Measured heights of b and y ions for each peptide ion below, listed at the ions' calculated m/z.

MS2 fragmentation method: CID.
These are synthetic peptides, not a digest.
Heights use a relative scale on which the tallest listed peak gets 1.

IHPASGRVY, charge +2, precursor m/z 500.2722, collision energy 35
  182.081[0.005] <y1>
  210.124[0.001] <b4^2>
  251.150[0.512] <b2>
  281.150[0.003] <y2>
  282.150[0.003] <b6^2>
  291.156[0.001] <y5^2>
  348.203[0.003] <b3>
  360.201[0.005] <b7^2>
  375.201[0.032] <y7^2>
  409.735[0.106] <b8^2>
  419.240[0.055] <b4>
  437.251[0.001] <y3>
  443.730[0.058] <y8^2>
  494.272[0.004] <y4>
  506.272[0.002] <b5>
  563.294[0.001] <b6>
  581.304[0.012] <y5>
  652.341[0.010] <y6>
  719.395[0.008] <b7>
  749.394[1.000] <y7>
  818.463[0.003] <b8>
  886.453[0.001] <y8>

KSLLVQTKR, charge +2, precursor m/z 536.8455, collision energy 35
  175.119[0.472] <y1>
  216.134[0.049] <b2>
  271.189[0.209] <b5^2>
  303.214[0.092] <y2>
  316.198[0.063] <y5^2>
  329.218[0.113] <b3>
  335.218[0.056] <b6^2>
  404.262[0.202] <y3>
  429.282[0.323] <y7^2>
  442.302[0.274] <b4>
  472.798[1.000] <y8^2>
  532.320[0.114] <y4>
  541.371[0.032] <b5>
  631.389[0.890] <y5>
  669.429[0.119] <b6>
  744.473[0.395] <y6>
  770.477[0.085] <b7>
  857.557[0.287] <y7>
  898.572[0.420] <b8>
  944.589[0.532] <y8>

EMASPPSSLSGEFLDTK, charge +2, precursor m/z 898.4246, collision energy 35
  261.090[0.003] <b2>
  332.127[0.014] <b3>
  363.187[0.028] <y3>
  419.159[0.034] <b4>
  476.271[0.019] <y4>
  505.264[0.002] <y9^2>
  516.212[0.008] <b5>
  592.296[0.006] <y11^2>
  613.265[0.004] <b6>
  623.340[0.081] <y5>
  689.348[1.000] <y13^2>
  700.297[0.014] <b7>
  732.864[0.240] <y14^2>
  752.383[0.030] <y6>
  768.383[0.086] <y15^2>
  787.329[0.027] <b8>
  809.404[0.074] <y7>
  833.903[0.022] <y16^2>
  896.436[0.002] <y8>
  987.445[0.020] <b10>
  1009.520[0.062] <y9>
  1044.467[0.010] <b11>
  1096.552[0.063] <y10>
  1173.509[0.028] <b12>
  1183.584[0.017] <y11>
  1280.637[0.097] <y12>
  1320.578[0.019] <b13>
  1377.690[0.464] <y13>
  1433.662[0.021] <b14>
  1464.722[0.062] <y14>
  1535.759[0.014] <y15>
  1548.689[0.028] <b15>
  1649.736[0.016] <b16>

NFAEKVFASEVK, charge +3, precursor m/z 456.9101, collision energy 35
  147.113[0.004] <y1>
  188.116[0.001] <y3^2>
  231.632[0.002] <y4^2>
  246.181[0.037] <y2>
  262.119[0.103] <b2>
  267.150[0.007] <y5^2>
  295.650[0.001] <b5^2>
  333.156[0.015] <b3>
  340.684[0.039] <y6^2>
  345.184[0.006] <b6^2>
  375.224[0.004] <y3>
  390.219[0.008] <y7^2>
  462.198[0.021] <b4>
  462.256[0.021] <y4>
  497.753[0.003] <b9^2>
  518.787[0.051] <y9^2>
  533.293[0.049] <y5>
  554.306[1.000] <y10^2>
  562.275[0.013] <b10^2>
  590.293[0.010] <b5>
  611.809[0.001] <b11^2>
  627.840[0.045] <y11^2>
  680.361[0.028] <y6>
  689.362[0.013] <b6>
  779.430[0.007] <y7>
  836.430[0.002] <b7>
  907.467[0.002] <b8>
  907.525[0.002] <y8>
  994.499[0.001] <b9>
  1036.567[0.001] <y9>
  1107.604[0.001] <y10>
  1123.542[0.001] <b10>

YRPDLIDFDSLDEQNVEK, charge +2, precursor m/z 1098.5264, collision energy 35
  320.172[0.040] <b2>
  375.224[0.018] <y3>
  417.224[0.009] <b3>
  489.267[0.072] <y4>
  532.251[0.369] <b4>
  588.773[0.010] <y10^2>
  617.325[0.035] <y5>
  645.336[0.077] <b5>
  662.307[0.015] <y11^2>
  668.333[0.005] <b11^2>
  719.820[0.009] <y12^2>
  746.368[0.393] <y6>
  758.420[0.239] <b6>
  776.362[0.019] <y13^2>
  790.367[0.020] <b13^2>
  854.397[0.056] <b14^2>
  861.395[0.096] <y7>
  873.446[1.000] <b7>
  890.418[0.007] <y15^2>
  911.418[0.118] <b15^2>
  938.944[0.092] <y16^2>
  960.952[0.086] <b16^2>
  974.479[0.031] <y8>
  1016.995[0.182] <y17^2>
  1020.515[0.123] <b8>
  1025.474[0.139] <b17^2>
  1061.511[0.711] <y9>
  1135.542[0.817] <b9>
  1176.538[0.100] <y10>
  1222.574[0.071] <b10>
  1323.606[0.707] <y11>
  1335.658[0.148] <b11>
  1438.633[0.125] <y12>
  1450.685[0.632] <b12>
  1551.717[0.097] <y13>
  1579.728[0.227] <b13>
  1664.801[0.281] <y14>
  1707.786[0.135] <b14>
  1821.829[0.118] <b15>
  1876.881[0.192] <y16>
  1920.897[0.231] <b16>

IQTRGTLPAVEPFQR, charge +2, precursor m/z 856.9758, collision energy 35
  242.150[0.004] <b2>
  303.178[0.011] <y2>
  343.198[0.005] <b3>
  434.256[0.008] <b8^2>
  450.246[0.010] <y3>
  469.775[0.013] <b9^2>
  472.253[0.008] <y8^2>
  499.299[0.078] <b4>
  519.309[0.003] <b10^2>
  547.299[0.824] <y4>
  556.320[0.013] <b5>
  579.319[0.010] <y10^2>
  632.356[0.004] <b12^2>
  657.368[0.034] <b6>
  676.341[0.075] <y5>
  705.891[0.008] <b13^2>
  736.404[0.096] <y13^2>
  770.452[0.137] <b7>
  775.410[0.043] <y6>
  846.447[0.018] <y7>
  867.505[0.012] <b8>
  938.542[0.061] <b9>
  943.500[0.416] <y8>
  1037.610[0.130] <b10>
  1056.584[0.082] <y9>
  1157.631[0.043] <y10>
  1166.653[1.000] <b11>
  1214.653[0.227] <y11>
  1263.706[0.005] <b12>
  1370.754[0.002] <y12>
  1410.774[0.036] <b13>
  1471.802[0.002] <y13>
  1538.833[0.088] <b14>

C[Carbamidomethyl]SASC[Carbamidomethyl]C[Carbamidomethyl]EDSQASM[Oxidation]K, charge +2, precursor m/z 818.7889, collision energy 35
  248.070[0.075] <b2>
  294.148[0.124] <y2>
  319.107[0.312] <b3>
  381.180[0.611] <y3>
  406.139[0.162] <b4>
  452.217[0.542] <y4>
  456.192[0.002] <y8^2>
  536.208[0.009] <y9^2>
  566.170[0.133] <b5>
  580.276[0.214] <y5>
  616.223[0.113] <y10^2>
  659.739[0.110] <y11^2>
  667.308[0.847] <y6>
  695.258[0.348] <y12^2>
  726.200[0.074] <b6>
  738.774[0.100] <y13^2>
  782.335[0.667] <y7>
  855.243[0.188] <b7>
  911.378[0.473] <y8>
  970.270[0.481] <b8>
  1057.302[0.127] <b9>
  1071.408[1.000] <y9>
  1185.361[0.370] <b10>
  1231.439[0.731] <y10>
  1256.398[0.393] <b11>
  1318.471[0.992] <y11>
  1343.430[0.129] <b12>
  1389.508[0.377] <y12>
  1490.465[0.136] <b13>

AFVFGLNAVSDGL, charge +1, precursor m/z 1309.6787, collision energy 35
  391.182[0.004] <y4>
  465.250[0.006] <b4>
  490.251[0.017] <y5>
  522.271[0.013] <b5>
  561.288[0.007] <y6>
  635.355[0.115] <b6>
  675.331[0.112] <y7>
  749.398[0.124] <b7>
  788.415[0.042] <y8>
  820.435[0.484] <b8>
  845.436[0.149] <y9>
  919.504[1.000] <b9>
  992.505[0.284] <y10>
  1006.536[0.162] <b10>
  1091.573[0.169] <y11>
  1121.563[0.531] <b11>
  1178.584[0.331] <b12>
  1238.642[0.006] <y12>

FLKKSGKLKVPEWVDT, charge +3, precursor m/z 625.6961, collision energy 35
  195.131[0.001] <b3^2>
  235.092[0.088] <y2>
  259.178[0.002] <b4^2>
  261.160[0.016] <b2>
  331.205[0.001] <b6^2>
  334.161[0.008] <y3>
  389.255[0.008] <b3>
  395.253[0.037] <b7^2>
  451.795[0.024] <b8^2>
  487.253[0.002] <y8^2>
  515.842[0.064] <b9^2>
  517.350[0.021] <b4>
  520.240[0.018] <y4>
  543.795[0.011] <y9^2>
  565.376[0.196] <b10^2>
  604.382[0.026] <b5>
  607.843[0.078] <y10^2>
  613.903[0.732] <b11^2>
  636.353[0.003] <y11^2>
  649.283[0.003] <y5>
  661.403[0.003] <b6>
  678.424[0.116] <b12^2>
  679.869[0.021] <y12^2>
  743.917[0.031] <y13^2>
  746.336[0.054] <y6>
  771.464[0.394] <b13^2>
  789.498[0.015] <b7>
  807.964[0.053] <y14^2>
  820.998[0.889] <b14^2>
  845.404[0.020] <y7>
  864.506[0.035] <y15^2>
  878.511[1.000] <b15^2>
  902.582[0.014] <b8>
  973.499[0.011] <y8>
  1030.677[0.003] <b9>
  1086.583[0.010] <y9>
  1129.746[0.016] <b10>
  1226.798[0.001] <b11>

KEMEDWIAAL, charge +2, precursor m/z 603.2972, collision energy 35
  203.139[0.057] <y2>
  258.145[0.001] <b2>
  274.176[0.021] <y3>
  317.131[0.002] <b5^2>
  387.260[0.015] <y4>
  389.185[0.009] <b3>
  410.171[0.001] <b6^2>
  466.713[0.004] <b7^2>
  502.231[0.316] <b8^2>
  518.228[0.019] <b4>
  537.750[1.000] <b9^2>
  573.340[0.013] <y5>
  633.255[0.017] <b5>
  688.366[0.005] <y6>
  817.409[0.009] <y7>
  819.334[0.033] <b6>
  932.418[0.099] <b7>
  948.450[0.004] <y8>
  1003.455[0.245] <b8>
  1074.492[0.105] <b9>
  1077.492[0.003] <y9>

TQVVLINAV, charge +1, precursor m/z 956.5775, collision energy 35
  303.166[0.014] <y3>
  329.182[0.019] <b3>
  416.250[0.024] <y4>
  428.250[0.024] <b4>
  529.334[0.062] <y5>
  541.334[0.149] <b5>
  628.403[0.087] <y6>
  654.419[0.402] <b6>
  727.471[0.039] <y7>
  768.461[0.119] <b7>
  839.499[1.000] <b8>

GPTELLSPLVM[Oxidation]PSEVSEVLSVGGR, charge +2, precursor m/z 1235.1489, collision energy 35
  385.172[0.018] <b4>
  388.230[0.014] <y4>
  475.262[0.051] <y5>
  498.256[0.021] <b5>
  588.346[0.073] <y6>
  611.340[0.041] <b6>
  658.346[0.009] <y13^2>
  687.415[0.040] <y7>
  698.372[0.126] <b7>
  731.864[0.028] <y14^2>
  781.398[0.036] <y15^2>
  795.425[0.092] <b8>
  816.457[0.063] <y8>
  886.467[0.101] <y17^2>
  903.489[0.126] <y9>
  908.509[0.064] <b9>
  929.983[0.081] <y18^2>
  986.525[0.034] <y19^2>
  1002.558[0.093] <y10>
  1007.577[0.209] <b10>
  1043.067[0.082] <y20^2>
  1107.588[0.028] <y21^2>
  1131.600[0.041] <y11>
  1154.613[0.253] <b11>
  1158.112[0.037] <y22^2>
  1206.638[0.088] <y23^2>
  1218.632[0.055] <y12>
  1251.665[0.016] <b12>
  1315.685[0.724] <y13>
  1338.697[0.031] <b13>
  1462.721[0.520] <y14>
  1467.740[0.023] <b14>
  1561.789[0.159] <y15>
  1566.808[0.044] <b15>
  1653.840[0.018] <b16>
  1674.873[0.031] <y16>
  1771.926[1.000] <y17>
  1782.883[0.029] <b17>
  1858.958[0.340] <y18>
  1881.951[0.029] <b18>
  1972.042[0.058] <y19>
  1995.036[0.040] <b19>

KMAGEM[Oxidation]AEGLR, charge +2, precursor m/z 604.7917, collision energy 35
  175.119[0.023] <y1>
  259.126[0.011] <b5^2>
  260.143[0.076] <b2>
  273.156[0.001] <y5^2>
  288.203[0.020] <y2>
  331.180[0.063] <b3>
  345.224[0.297] <y3>
  346.673[0.013] <y6^2>
  368.162[0.003] <b7^2>
  388.201[0.020] <b4>
  411.195[0.002] <y7^2>
  432.683[0.028] <b8^2>
  439.705[0.020] <y8^2>
  474.267[0.078] <y4>
  475.224[0.058] <y9^2>
  517.244[0.214] <b5>
  517.736[0.214] <b10^2>
  540.744[0.173] <y10^2>
  545.304[0.136] <y5>
  664.279[0.027] <b6>
  692.340[0.236] <y6>
  735.316[0.046] <b7>
  821.382[0.065] <y7>
  864.359[0.191] <b8>
  878.404[0.383] <y8>
  921.380[0.033] <b9>
  949.441[1.000] <y9>
  1034.464[0.082] <b10>
  1080.481[0.736] <y10>